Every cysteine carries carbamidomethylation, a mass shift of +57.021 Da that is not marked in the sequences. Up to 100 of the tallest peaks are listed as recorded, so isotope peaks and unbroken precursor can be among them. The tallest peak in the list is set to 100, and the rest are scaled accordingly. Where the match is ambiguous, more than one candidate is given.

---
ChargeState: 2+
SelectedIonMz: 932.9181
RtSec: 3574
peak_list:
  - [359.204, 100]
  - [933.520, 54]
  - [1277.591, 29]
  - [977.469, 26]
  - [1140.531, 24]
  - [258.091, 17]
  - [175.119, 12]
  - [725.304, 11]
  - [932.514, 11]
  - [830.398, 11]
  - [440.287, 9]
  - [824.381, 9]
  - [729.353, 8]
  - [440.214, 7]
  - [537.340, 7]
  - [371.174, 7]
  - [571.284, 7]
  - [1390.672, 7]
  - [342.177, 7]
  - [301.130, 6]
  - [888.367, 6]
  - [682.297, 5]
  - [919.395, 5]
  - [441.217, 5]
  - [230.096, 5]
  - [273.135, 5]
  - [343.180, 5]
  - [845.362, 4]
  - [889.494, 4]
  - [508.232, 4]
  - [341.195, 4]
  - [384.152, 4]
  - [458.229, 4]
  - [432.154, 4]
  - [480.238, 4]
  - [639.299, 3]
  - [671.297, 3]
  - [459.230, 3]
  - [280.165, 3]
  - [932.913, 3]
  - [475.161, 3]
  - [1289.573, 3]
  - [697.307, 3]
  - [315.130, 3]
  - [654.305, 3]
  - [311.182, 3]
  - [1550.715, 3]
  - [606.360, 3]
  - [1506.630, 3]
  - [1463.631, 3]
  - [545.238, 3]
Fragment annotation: 175.119 is y1, 359.204 is y3, 571.284 is y5, 729.353 is y7, 830.398 is y8, 977.469 is y9, 1140.531 is y10, 1277.591 is y11, 639.299 is y11^2, 1390.672 is y12, 1550.715 is y13, 824.381 is y14^2, 315.130 is b3, 475.161 is b4, 725.304 is b6, 888.367 is b7, 1506.630 is b13, 341.195 is y3-H2O, 342.177 is y3-NH3, 697.307 is a6, 932.913 is parent^2, 230.096 is int PC-CO, 258.091 is int PC, 273.135 is int HY-CO, 301.130 is int HY, 371.174 is int PCI, 508.232 is int PCIH, 671.297 is int PCIHY
Candidates, best first:
* (+43.01)-SSPCIHYFTGTPDPSR: 0.99
Modified residues: carbamylation on the N-terminus
Calculated mass: 1863.8210 Da
Mass error: +0.3 ppm
Protein match: Secernin-1 (SCRN1, Q12765)
Position in protein: 287-302
Measured neutral mass: 1863.822 Da

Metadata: Sample origin: Homo sapiens. The sample: clinical group: histologically normal; time: fetal; material: brain; extract: basic reversed-phase peptide fractionation; method: basic reversed-phase fractionation, LTQ Orbitrap Elite; fraction: 10. Enzyme used for proteolysis: trypsin. The experiment used HCD for fragmentation.